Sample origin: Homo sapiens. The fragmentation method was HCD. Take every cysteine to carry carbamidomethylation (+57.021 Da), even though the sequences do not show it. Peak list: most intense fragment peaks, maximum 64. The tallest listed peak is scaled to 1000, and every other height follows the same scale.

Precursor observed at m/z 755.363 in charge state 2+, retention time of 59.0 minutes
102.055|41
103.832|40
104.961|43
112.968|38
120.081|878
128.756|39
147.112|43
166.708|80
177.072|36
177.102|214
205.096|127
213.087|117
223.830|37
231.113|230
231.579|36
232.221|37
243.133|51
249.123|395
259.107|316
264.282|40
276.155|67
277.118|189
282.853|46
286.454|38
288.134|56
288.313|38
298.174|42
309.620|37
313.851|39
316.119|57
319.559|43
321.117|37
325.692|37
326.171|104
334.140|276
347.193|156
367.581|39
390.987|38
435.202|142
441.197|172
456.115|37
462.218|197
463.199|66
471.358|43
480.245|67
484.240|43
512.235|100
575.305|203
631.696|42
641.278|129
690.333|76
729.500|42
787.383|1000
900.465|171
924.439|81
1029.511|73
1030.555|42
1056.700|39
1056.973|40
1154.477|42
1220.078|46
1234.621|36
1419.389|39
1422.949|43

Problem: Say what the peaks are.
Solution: 147.112 y1, 276.155 y2, 347.193 y3, 462.218 y4, 575.305 y5, 690.333 y6, 787.383 y7, 900.465 y8, 1029.511 y9, 277.118 b2, 334.140 b3, 259.107 b2-18, 463.199 b4-18, 102.055 a1, 249.123 a2, 177.102 int(FG-28), 205.096 int(FG), 213.087 int(PD), 243.133 int(EI), 326.171 int(IPD), 441.197 int(PDID), 512.235 int(PDIDA), 641.278 int(PDIDAE), 120.081 imm(F)

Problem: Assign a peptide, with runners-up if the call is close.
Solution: EFGFEIPDIDAEK - 99%

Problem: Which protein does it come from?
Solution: Acyl carrier protein, mitochondrial (NDUFAB1, O14561), residues 125 to 137.

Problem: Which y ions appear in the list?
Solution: y1, y2, y3, y4, y5, y6, y7, y8 and y9.

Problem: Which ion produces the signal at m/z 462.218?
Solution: At m/z 462.218 the ion is y4, which denotes the last 4 residues (DAEK), charge 1+.

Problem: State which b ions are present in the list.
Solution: b2 and b3.